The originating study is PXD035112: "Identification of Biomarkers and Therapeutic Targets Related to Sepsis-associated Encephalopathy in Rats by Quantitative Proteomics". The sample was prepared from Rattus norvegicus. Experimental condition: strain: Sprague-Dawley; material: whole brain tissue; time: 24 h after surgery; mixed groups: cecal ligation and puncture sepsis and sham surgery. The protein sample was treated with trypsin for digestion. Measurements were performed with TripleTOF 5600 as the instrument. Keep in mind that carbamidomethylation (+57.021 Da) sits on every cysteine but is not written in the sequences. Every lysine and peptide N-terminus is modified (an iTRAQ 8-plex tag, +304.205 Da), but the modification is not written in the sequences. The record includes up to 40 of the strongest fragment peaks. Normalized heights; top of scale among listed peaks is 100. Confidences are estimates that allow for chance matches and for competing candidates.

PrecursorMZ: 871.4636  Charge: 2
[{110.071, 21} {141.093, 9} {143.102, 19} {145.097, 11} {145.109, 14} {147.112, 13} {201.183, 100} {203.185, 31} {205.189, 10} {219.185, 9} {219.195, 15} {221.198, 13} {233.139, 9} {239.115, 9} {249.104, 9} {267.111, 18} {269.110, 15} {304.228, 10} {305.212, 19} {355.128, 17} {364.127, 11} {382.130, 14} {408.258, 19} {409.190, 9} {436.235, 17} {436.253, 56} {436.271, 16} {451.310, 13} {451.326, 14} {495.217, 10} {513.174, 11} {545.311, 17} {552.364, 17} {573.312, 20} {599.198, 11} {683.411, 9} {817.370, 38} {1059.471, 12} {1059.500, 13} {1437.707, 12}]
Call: MHEDIEMTK - 0.99
PTMs: only the fixed ones | Formula: C60[13C]14H124N18[15N]2O23S2 | Calculated mass: 1740.9000 Da | Precursor mass error: +7.3 ppm | Backbone bonds with an ion: 6 of 8 | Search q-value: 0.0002 | Neutral mass: 1740.913 Da
Fragment matches: {"y1": 451.31, "y2": 552.36, "y3": 683.41, "b1": 436.25, "b2": 573.31, "b4": 817.37, "b4²⁺": 409.19, "b6": 1059.50, "a1": 408.26, "a2": 545.31, "HEDI internal": 495.22, "imm. H": 110.07, "cleaved tag": 305.21}